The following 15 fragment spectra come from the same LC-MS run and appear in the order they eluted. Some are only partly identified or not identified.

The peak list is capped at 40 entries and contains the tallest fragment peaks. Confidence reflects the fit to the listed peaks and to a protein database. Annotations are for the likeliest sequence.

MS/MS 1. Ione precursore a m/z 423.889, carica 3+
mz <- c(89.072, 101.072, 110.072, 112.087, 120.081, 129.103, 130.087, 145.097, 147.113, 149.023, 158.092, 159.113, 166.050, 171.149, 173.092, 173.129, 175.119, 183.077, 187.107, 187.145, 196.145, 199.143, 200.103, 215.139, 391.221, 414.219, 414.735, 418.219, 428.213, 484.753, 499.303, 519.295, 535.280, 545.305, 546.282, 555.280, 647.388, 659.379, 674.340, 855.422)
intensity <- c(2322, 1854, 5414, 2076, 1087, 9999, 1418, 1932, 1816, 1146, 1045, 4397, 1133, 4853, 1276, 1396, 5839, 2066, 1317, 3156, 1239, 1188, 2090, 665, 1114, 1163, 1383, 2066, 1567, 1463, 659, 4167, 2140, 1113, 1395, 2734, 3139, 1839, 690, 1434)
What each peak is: 101.072 -> immonium Q, 110.072 -> immonium H, 112.087 -> immonium R-NH3, 158.092 -> y(1)-NH3, 175.119 -> y(1), 183.077 -> b(2)-NH3, 200.103 -> b(2), 418.219 -> y(3), 428.213 -> y(7) 2+, 484.753 -> y(8) 2+, 535.280 -> y(9) 2+, 555.280 -> y(4), 855.422 -> y(7)
Hits: {"AQTLGDKHGWR at M+1": "firm"}

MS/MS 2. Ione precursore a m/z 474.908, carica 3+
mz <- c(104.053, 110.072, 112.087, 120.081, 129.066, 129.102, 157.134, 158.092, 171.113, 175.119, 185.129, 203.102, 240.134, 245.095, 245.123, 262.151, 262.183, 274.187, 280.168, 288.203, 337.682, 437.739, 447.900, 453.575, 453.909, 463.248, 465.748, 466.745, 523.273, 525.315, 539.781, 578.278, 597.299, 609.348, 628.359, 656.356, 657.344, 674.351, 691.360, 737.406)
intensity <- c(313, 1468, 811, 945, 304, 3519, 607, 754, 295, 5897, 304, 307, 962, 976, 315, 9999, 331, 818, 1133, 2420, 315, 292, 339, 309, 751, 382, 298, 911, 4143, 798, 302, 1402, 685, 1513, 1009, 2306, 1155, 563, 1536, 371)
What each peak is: 110.072 -> immonium H, 112.087 -> immonium R-NH3, 120.081 -> immonium F, 129.066 -> b(2), 158.092 -> y(1)-NH3, 175.119 -> y(1), 274.187 -> y(2), 437.739 -> y(7) 2+, 539.781 -> y(9) 2+, 597.299 -> y(10) 2+, 609.348 -> y(5), 737.406 -> y(6)
Hits: {"AGVDGFHQPTHVR at M+2": "firm"}

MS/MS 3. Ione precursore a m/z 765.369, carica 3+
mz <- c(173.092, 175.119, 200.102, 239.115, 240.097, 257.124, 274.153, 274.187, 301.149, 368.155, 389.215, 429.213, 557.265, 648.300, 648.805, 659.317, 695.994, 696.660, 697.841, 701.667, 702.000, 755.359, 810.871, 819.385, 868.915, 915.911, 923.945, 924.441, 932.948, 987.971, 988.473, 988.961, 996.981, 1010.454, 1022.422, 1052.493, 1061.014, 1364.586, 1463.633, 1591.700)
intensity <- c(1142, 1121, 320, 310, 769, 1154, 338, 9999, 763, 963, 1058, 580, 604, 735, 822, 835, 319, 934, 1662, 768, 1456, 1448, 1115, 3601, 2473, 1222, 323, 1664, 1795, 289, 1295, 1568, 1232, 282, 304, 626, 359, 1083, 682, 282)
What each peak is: none
Hits: no peptide assigned

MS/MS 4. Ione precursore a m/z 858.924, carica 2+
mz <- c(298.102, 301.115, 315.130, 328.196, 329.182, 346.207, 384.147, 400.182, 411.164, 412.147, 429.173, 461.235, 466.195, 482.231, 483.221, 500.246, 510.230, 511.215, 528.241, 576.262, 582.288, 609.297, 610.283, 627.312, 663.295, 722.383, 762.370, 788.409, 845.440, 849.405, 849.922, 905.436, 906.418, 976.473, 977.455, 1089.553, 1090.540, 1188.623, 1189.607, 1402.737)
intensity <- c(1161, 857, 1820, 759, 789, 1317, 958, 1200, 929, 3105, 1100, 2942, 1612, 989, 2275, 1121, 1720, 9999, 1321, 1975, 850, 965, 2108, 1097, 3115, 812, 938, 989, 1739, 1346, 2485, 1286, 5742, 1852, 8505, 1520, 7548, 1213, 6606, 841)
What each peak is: 298.102 -> b(3)-NH3, 301.115 -> internal-GEN, 315.130 -> b(3), 328.196 -> y(3)-H2O, 329.182 -> y(3)-NH3, 346.207 -> y(3), 400.182 -> internal-GENV, 411.164 -> b(4)-H2O, 412.147 -> b(4)-NH3, 429.173 -> b(4), 461.235 -> y(4), 500.246 -> a(5), 510.230 -> b(5)-H2O, 511.215 -> b(5)-NH3, 528.241 -> b(5), 576.262 -> y(5), 609.297 -> b(6)-H2O, 610.283 -> b(6)-NH3, 627.312 -> b(6), 663.295 -> y(6), 722.383 -> b(7)-H2O, 762.370 -> y(7), 849.405 -> y(8), 849.922 -> p-H2O 2+, 906.418 -> y(9), 977.455 -> y(10), 1090.540 -> y(11), 1189.607 -> y(12)
Hits: {"QGENVVIAGSVSN(+0.98)DQAK": "firm"}

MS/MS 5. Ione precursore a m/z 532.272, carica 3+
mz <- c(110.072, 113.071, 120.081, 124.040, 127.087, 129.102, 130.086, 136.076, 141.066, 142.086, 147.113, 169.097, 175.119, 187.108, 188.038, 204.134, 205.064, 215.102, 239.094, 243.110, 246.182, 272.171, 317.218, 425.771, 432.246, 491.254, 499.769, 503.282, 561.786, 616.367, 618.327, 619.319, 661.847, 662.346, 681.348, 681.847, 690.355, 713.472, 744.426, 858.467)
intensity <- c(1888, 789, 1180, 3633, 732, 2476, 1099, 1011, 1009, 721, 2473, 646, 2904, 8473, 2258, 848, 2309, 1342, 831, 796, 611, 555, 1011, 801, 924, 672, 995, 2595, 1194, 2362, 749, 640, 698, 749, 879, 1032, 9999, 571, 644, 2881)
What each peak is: 136.076 -> immonium Y, 175.119 -> y(1), 187.108 -> a(2), 215.102 -> b(2), 561.786 -> y(9) 2+, 618.327 -> y(10) 2+, 661.847 -> y(11) 2+, 662.346 -> y(11) 2+ iso1, 681.348 -> y(12)-H2O 2+, 681.847 -> y(12)-NH3 2+, 690.355 -> y(12) 2+
Hits: {"DVGSLNGTYLNRER at M+1": "good"}

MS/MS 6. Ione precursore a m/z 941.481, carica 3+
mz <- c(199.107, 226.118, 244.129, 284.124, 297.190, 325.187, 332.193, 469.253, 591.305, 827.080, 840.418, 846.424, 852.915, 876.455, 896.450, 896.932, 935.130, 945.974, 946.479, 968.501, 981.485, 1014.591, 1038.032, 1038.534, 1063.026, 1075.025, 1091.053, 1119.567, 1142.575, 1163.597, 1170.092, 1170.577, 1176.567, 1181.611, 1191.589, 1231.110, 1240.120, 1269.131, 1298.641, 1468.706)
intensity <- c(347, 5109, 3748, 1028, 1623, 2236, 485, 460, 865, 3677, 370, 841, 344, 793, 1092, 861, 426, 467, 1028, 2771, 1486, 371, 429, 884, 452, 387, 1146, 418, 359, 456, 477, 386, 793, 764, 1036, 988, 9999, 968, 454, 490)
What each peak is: 226.118 -> b(3)-H2O, 244.129 -> b(3), 325.187 -> b(4)-H2O, 332.193 -> y(4), 469.253 -> y(5), 591.305 -> y(11) 2+, 852.915 -> y(16) 2+, 896.450 -> y(9), 935.130 -> p-H2O 3+, 945.974 -> y(18) 2+, 946.479 -> y(18) 2+ iso1, 981.485 -> y(19) 2+, 1038.032 -> y(20) 2+, 1038.534 -> y(20) 2+ iso1, 1119.567 -> y(21) 2+, 1163.597 -> y(11)-H2O, 1181.611 -> y(11), 1191.589 -> y(23) 2+, 1231.110 -> y(24)-H2O 2+, 1240.120 -> y(24) 2+, 1468.706 -> y(14)
Hits: {"AATVPGSYLAVSHVTADERAEQVHGAGK at M+1": "good"}

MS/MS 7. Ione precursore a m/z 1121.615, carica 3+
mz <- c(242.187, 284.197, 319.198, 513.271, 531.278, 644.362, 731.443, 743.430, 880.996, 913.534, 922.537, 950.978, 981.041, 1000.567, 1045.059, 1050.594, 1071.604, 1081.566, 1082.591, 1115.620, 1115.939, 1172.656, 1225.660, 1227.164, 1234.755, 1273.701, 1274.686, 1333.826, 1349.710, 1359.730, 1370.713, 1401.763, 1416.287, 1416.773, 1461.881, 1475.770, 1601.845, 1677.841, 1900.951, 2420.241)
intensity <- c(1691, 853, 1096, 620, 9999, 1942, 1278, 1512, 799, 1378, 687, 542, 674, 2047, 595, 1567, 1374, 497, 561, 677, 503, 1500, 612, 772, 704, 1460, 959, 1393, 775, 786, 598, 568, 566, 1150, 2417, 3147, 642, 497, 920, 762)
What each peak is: 242.187 -> internal-IK, 284.197 -> b(3), 319.198 -> y(3), 513.271 -> y(5)-H2O, 531.278 -> y(5), 644.362 -> y(6), 731.443 -> b(13) 2+, 743.430 -> y(7), 880.996 -> b(16) 2+, 913.534 -> y(9), 950.978 -> y(19) 2+, 981.041 -> b(18) 2+, 1000.567 -> y(10), 1045.059 -> b(19) 2+, 1071.604 -> y(11), 1172.656 -> y(12), 1234.755 -> b(11), 1273.701 -> y(13), 1333.826 -> b(12), 1359.730 -> b(26) 2+, 1370.713 -> y(26) 2+, 1401.763 -> y(14), 1416.287 -> b(27) 2+, 1461.881 -> b(13), 1475.770 -> y(28) 2+, 1601.845 -> y(16), 1900.951 -> y(19)
Hits: {"VAIKPLEDRIVVQPSDAEQTTASGIVIPDTAK at M+1": "firm"}

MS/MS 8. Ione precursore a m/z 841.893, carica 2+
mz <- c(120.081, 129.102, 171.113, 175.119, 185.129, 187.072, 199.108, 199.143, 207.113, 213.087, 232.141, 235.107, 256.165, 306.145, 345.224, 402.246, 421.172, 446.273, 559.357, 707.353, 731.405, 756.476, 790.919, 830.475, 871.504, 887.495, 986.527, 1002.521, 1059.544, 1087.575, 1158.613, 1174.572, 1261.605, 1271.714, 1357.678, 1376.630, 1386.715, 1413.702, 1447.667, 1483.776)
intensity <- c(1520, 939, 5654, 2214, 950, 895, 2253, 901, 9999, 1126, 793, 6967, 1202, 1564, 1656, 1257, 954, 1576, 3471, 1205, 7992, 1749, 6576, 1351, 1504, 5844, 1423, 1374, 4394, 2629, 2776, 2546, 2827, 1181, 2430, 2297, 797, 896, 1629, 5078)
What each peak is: 120.081 -> immonium F, 171.113 -> internal-GL, 175.119 -> y(1), 187.072 -> internal-AD, 207.113 -> a(2), 235.107 -> b(2), 306.145 -> b(3), 345.224 -> y(3), 421.172 -> b(4), 446.273 -> y(4), 559.357 -> y(5), 731.405 -> y(7), 830.475 -> y(8), 887.495 -> y(9), 1002.521 -> y(10), 1059.544 -> y(11), 1174.572 -> y(12), 1261.605 -> y(13), 1376.630 -> y(14), 1447.667 -> y(15)
Hits: {"SFADSDGDGVGDLTGLR at M+1": "firm"}

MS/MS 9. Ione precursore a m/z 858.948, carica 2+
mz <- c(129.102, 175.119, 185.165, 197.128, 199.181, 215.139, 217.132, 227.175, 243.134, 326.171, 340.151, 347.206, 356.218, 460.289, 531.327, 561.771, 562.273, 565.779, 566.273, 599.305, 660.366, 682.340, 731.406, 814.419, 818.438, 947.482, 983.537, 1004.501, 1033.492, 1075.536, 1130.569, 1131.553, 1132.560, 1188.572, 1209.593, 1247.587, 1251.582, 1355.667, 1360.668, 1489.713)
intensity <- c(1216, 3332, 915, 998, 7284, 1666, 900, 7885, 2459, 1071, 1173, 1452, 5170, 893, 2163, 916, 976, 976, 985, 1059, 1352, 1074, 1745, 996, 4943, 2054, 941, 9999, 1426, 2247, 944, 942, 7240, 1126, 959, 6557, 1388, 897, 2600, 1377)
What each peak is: 175.119 -> y(1), 197.128 -> internal-LT-H2O, 199.181 -> a(2), 215.139 -> internal-LT, 227.175 -> b(2), 243.134 -> internal-LE, 347.206 -> y(3), 356.218 -> b(3), 460.289 -> y(4), 531.327 -> y(5), 660.366 -> y(6), 731.406 -> y(7), 818.438 -> y(8), 947.482 -> y(9), 1004.501 -> y(10), 1075.536 -> y(11), 1132.560 -> y(12), 1247.587 -> y(13), 1360.668 -> y(14), 1489.713 -> y(15)
Hits: {"LLELDGAGESAEALTAR at M+1": "firm"}

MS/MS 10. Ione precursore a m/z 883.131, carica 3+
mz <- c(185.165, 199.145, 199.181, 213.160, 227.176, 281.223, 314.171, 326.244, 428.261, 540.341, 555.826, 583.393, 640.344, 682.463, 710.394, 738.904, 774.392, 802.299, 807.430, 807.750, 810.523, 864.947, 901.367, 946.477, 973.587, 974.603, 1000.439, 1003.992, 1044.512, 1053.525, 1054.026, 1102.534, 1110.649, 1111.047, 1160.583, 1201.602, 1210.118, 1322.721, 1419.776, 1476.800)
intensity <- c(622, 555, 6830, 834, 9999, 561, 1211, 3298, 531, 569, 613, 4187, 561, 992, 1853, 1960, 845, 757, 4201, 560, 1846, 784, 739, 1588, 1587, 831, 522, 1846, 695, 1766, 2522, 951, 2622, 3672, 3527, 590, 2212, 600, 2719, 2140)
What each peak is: 185.165 -> internal-LV-CO, 199.145 -> internal-VV, 199.181 -> a(2), 213.160 -> internal-LV, 227.176 -> b(2), 314.171 -> internal-VVD, 326.244 -> b(3), 540.341 -> b(5), 555.826 -> y(9) 2+, 583.393 -> y(5), 682.463 -> y(6), 710.394 -> y(12) 2+, 738.904 -> y(13) 2+, 807.430 -> y(14) 2+, 810.523 -> y(7), 864.947 -> y(15) 2+, 946.477 -> y(16) 2+, 973.587 -> y(8), 1003.992 -> y(17) 2+, 1044.512 -> y(18)-H2O 2+, 1053.525 -> y(18) 2+, 1054.026 -> y(18) 2+ iso1, 1102.534 -> y(19)-NH3 2+, 1110.649 -> y(9), 1111.047 -> y(19) 2+, 1160.583 -> y(20) 2+, 1201.602 -> y(21)-NH3 2+, 1210.118 -> y(21) 2+, 1322.721 -> y(11), 1419.776 -> y(12), 1476.800 -> y(13)
Hits: {"LLVVDVDYDHGPPDHYQVPLVVR at M+2": "firm"}

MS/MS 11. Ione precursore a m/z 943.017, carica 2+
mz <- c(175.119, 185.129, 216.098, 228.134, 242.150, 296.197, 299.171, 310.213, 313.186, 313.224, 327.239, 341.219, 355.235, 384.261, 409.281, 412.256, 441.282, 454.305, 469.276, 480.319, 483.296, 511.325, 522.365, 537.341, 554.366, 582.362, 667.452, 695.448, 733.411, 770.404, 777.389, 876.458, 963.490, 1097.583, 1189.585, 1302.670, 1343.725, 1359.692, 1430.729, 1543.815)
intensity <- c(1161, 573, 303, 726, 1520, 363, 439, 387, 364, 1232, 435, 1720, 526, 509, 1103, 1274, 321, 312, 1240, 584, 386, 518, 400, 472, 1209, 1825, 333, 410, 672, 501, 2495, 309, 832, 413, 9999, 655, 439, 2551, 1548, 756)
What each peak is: 175.119 -> y(1), 185.129 -> b(2), 228.134 -> internal-AGV, 242.150 -> b(3), 313.224 -> a(4), 341.219 -> b(4), 355.235 -> internal-LAGL, 454.305 -> b(5), 554.366 -> a(7), 582.362 -> b(7), 667.452 -> a(8), 695.448 -> b(8), 777.389 -> y(7), 876.458 -> y(8), 963.490 -> y(9), 1189.585 -> y(11), 1302.670 -> y(12), 1359.692 -> y(13), 1430.729 -> y(14), 1543.815 -> y(15)
Hits: {"IAGVLAGLPESVPGYAVDR at M+1": "firm"}

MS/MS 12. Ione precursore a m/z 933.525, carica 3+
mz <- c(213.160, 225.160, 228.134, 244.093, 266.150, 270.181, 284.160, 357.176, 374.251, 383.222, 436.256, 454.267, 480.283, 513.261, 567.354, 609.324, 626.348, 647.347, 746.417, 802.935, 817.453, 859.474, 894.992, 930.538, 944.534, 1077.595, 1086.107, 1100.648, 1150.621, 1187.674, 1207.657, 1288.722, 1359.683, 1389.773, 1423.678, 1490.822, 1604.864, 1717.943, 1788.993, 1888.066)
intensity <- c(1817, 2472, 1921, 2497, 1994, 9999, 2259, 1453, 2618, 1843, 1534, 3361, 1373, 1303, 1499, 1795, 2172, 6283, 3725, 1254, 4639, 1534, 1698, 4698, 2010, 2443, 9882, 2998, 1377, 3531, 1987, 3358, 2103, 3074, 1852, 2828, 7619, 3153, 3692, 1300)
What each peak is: 213.160 -> internal-IV, 228.134 -> internal-LN, 244.093 -> internal-NE, 266.150 -> internal-PSV-H2O, 270.181 -> b(3), 284.160 -> internal-PSV, 357.176 -> internal-LNE, 374.251 -> y(3), 454.267 -> internal-PSVVA, 480.283 -> b(5)-NH3, 567.354 -> internal-PSVVAI, 609.324 -> b(6)-NH3, 626.348 -> b(6), 647.347 -> y(6), 746.417 -> y(7), 802.935 -> y(16) 2+, 817.453 -> y(8), 859.474 -> y(17) 2+, 894.992 -> y(18) 2+, 930.538 -> y(9), 944.534 -> y(19) 2+, 1077.595 -> y(22)-NH3 2+, 1086.107 -> y(22) 2+, 1100.648 -> y(11), 1150.621 -> y(23) 2+, 1187.674 -> y(12), 1207.657 -> y(24) 2+, 1288.722 -> y(13), 1389.773 -> y(14), 1490.822 -> y(15), 1604.864 -> y(16), 1717.943 -> y(17), 1788.993 -> y(18), 1888.066 -> y(19)
Hits: {"GIVLNEPSVVAINTTTSGILAVGTDAKR at M+2": "firm"}

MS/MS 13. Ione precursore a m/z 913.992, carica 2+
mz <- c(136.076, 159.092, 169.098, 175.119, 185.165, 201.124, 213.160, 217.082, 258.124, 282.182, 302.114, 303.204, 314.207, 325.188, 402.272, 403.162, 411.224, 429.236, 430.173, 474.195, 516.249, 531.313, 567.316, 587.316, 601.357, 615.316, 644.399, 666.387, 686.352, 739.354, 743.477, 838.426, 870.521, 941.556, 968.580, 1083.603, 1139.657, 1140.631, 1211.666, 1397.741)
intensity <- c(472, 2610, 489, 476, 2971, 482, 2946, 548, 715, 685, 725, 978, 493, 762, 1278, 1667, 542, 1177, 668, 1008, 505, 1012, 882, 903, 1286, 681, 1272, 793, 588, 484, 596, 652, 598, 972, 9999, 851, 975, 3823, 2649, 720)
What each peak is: 159.092 -> immonium W, 185.165 -> a(2), 201.124 -> internal-VT, 213.160 -> b(2), 217.082 -> internal-TD, 258.124 -> internal-WA, 302.114 -> internal-DW, 303.204 -> y(3), 314.207 -> b(3), 325.188 -> internal-PGAV, 402.272 -> y(4), 403.162 -> internal-TDW, 411.224 -> b(4)-H2O, 429.236 -> b(4), 430.173 -> internal-DWAG, 531.313 -> y(5), 567.316 -> internal-PGAVLE, 587.316 -> a(5), 615.316 -> b(5), 644.399 -> y(6), 686.352 -> b(6), 968.580 -> y(10), 1083.603 -> y(11), 1140.631 -> y(12), 1211.666 -> y(13), 1397.741 -> y(14)
Hits: {"LVTDWAGDPGAVLEVGVK at M+1": "firm"}

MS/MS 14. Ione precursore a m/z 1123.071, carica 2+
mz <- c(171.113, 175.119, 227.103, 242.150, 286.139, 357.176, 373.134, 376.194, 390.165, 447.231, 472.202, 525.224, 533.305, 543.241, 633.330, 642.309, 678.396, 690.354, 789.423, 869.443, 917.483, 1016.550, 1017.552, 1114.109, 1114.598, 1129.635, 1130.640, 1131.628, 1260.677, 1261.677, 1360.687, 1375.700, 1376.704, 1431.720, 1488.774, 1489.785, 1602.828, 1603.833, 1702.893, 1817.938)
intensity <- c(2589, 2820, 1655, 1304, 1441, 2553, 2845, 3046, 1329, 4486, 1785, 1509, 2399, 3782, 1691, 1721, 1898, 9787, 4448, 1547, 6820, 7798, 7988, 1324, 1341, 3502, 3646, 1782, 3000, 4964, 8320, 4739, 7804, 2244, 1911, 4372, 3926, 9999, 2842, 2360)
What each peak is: 171.113 -> b(2), 175.119 -> y(1), 242.150 -> b(3), 286.139 -> internal-VAD, 357.176 -> b(4), 373.134 -> internal-ADAD, 376.194 -> y(4), 447.231 -> y(5), 543.241 -> b(6), 633.330 -> y(7), 642.309 -> b(7), 690.354 -> y(8), 789.423 -> y(9), 869.443 -> b(9), 917.483 -> y(10), 1016.550 -> y(11), 1017.552 -> y(11) iso1, 1129.635 -> y(12), 1130.640 -> y(12) iso1, 1260.677 -> y(13), 1261.677 -> y(13) iso1, 1375.700 -> y(14), 1376.704 -> y(14) iso1, 1488.774 -> y(15), 1489.785 -> y(15) iso1, 1602.828 -> y(16), 1603.833 -> y(16) iso1
Hits: {"AVADADVNLDMIVQVGSVAGSGR at M+1": "firm"}

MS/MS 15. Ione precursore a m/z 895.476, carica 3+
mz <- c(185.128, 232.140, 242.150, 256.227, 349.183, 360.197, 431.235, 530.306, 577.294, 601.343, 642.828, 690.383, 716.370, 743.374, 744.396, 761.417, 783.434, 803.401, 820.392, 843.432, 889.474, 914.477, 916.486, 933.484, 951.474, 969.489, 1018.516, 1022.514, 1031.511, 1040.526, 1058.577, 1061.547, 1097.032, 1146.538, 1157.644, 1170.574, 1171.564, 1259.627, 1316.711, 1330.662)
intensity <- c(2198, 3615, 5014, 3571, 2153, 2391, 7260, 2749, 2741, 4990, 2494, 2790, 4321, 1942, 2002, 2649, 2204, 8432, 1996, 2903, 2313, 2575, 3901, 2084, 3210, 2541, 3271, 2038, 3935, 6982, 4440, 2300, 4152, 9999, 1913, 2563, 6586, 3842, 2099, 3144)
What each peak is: 783.434 -> b(8), 889.474 -> p-NH3 3+, 1058.577 -> y(10), 1157.644 -> y(11)
Hits: {"QTIAQVAAISAQDTQVGELIAEAIDK at M+1": "tentative"}

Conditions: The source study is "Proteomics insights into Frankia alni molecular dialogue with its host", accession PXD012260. The origin of the sample is Frankia alni ACN14a. The sample: strain: ACN14a. Digestion enzyme: trypsin. MS/MS acquired on Q Exactive.